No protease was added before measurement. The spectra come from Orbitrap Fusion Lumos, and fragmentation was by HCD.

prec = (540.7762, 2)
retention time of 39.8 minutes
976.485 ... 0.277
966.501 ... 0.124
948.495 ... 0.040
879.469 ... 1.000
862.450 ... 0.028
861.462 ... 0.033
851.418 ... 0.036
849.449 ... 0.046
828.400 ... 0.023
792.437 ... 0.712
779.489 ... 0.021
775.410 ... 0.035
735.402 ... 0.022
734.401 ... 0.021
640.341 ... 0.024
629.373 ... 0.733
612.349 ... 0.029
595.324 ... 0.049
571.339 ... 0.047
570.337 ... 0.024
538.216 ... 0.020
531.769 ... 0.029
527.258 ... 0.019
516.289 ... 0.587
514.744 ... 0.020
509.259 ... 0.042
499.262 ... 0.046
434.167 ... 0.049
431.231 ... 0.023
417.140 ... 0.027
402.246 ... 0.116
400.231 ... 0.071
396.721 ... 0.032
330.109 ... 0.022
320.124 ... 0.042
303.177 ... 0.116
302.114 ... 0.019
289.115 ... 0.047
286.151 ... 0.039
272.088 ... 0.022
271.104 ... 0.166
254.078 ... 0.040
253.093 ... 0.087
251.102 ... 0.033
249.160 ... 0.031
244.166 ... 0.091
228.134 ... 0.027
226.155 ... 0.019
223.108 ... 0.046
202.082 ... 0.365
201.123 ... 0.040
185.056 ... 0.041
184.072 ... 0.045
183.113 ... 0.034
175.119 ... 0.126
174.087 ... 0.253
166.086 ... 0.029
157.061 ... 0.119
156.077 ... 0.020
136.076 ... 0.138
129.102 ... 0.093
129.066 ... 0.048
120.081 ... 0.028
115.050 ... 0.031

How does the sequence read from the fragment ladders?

With m/z 540.7762 and charge 2+, the precursor has a neutral mass of 1079.538 Da.

From a start of water plus a proton (19.018), the y ions read from the C-terminal end:
y1 175.119: +156.101 = R
y2 303.177: +128.058 = Q
y3 402.246: +99.069 = V
y4 516.289: +114.043 = N
y5 629.373: +113.084 = L/I
y6 792.437: +163.064 = Y
y7 879.469: +87.032 = S
y8 966.501: +87.032 = S
Delta (MH+ - last y): 114.04 = N

b ions in order from the N-terminus, measured from a proton (1.007):
b2 202.082: +201.075 = a mass that would fit N + S
b3 289.115: +87.033 = S

The matching sequence is NSSYLNVQR, which has a calculated mass of 1079.536 Da. Caveat: nothing in these steps tells L from I.

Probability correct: 0.99
Fragment annotation:
imm. Y	136.076
a2+	174.087
y1+	175.119
b2-H2O+	184.072
b2-NH3+	185.056
b2+	202.082
int SY-CO	223.108
int LN	228.134
int SY	251.102
b3-H2O+	271.104
b3-NH3+	272.088
y2-NH3+	286.151
b3+	289.115
y2+	303.177
y6++	396.721
y3+	402.246
y7-H2O++	431.231
b4-H2O+	434.167
y4-NH3+	499.262
y4+	516.289
parent-H2O++	531.769
y5-NH3+	612.349
y5+	629.373
y6-NH3+	775.410
y6+	792.437
y7-H2O+	861.462
y7-NH3+	862.450
y7+	879.469
y8-H2O+	948.495
y8+	966.501